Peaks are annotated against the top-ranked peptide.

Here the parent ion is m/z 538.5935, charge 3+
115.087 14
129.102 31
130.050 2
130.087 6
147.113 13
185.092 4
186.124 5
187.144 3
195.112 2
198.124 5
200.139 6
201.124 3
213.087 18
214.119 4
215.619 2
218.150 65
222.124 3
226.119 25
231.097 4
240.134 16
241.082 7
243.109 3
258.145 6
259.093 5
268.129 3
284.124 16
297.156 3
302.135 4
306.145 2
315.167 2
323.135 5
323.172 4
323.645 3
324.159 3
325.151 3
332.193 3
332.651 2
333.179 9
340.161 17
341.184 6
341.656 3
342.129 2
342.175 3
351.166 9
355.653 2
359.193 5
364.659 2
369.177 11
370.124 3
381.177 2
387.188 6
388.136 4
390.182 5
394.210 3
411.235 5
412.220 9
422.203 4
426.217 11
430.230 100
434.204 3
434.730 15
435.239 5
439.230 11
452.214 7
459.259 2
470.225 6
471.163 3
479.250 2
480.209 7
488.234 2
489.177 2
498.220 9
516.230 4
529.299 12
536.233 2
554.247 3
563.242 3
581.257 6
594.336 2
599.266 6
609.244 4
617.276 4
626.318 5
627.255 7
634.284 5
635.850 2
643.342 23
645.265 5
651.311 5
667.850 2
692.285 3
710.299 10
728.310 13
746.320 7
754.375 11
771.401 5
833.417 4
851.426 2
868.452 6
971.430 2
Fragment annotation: 147.113 -> y1 +K, 218.150 -> y2 +A, 333.179 -> y3 +D, 430.230 -> y4 +P, 215.619 -> y4++, 529.299 -> y5 +V, 643.342 -> y6 +N, 771.401 -> y7 +Q, 868.452 -> y8 +P, 434.730 -> y8++, 258.145 -> b2 +EK, 387.188 -> b3 +E, 516.230 -> b4 +E, 746.320 -> b6 +ET, 971.430 -> b8 +PQ, 129.102 -> y1-H2O, 130.087 -> y1-NH3, 200.139 -> y2-H2O, 201.124 -> y2-NH3, 315.167 -> y3-H2O, 412.220 -> y4-H2O, 626.318 -> y6-NH3, 754.375 -> y7-NH3, 851.426 -> y8-NH3, 426.217 -> y8-NH3++, 240.134 -> b2-H2O, 369.177 -> b3-H2O, 185.092 -> b3-H2O++, 498.220 -> b4-H2O, 728.310 -> b6-H2O, 364.659 -> b6-H2O++, 359.193 -> a3, 488.234 -> a4, 186.124 -> internal NV-CO, 198.124 -> internal PQ-CO, 213.087 -> internal PD, 214.119 -> internal NV, 226.119 -> internal PQ, 231.097 -> internal ET, 241.082 -> internal EE-H2O, 243.109 -> internal QN, 259.093 -> internal EE, 284.124 -> internal PDA, 340.161 -> internal PQN, 342.175 -> internal QNV, 370.124 -> internal EEE-H2O, 388.136 -> internal EEE, 439.230 -> internal PQNV, 651.311 -> internal PQNVPD
Top candidate: EKEEETPQNVPDAK (0.99)
Precursor error: +0.4 ppm
Intensity explained: 73%
Cleavages seen: 11 of 13
Stretches of unproven order: E1-K2, E5-T6

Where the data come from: For these spectra the fragmentation method was HCD. No biological sample was used; the peptides were synthesised.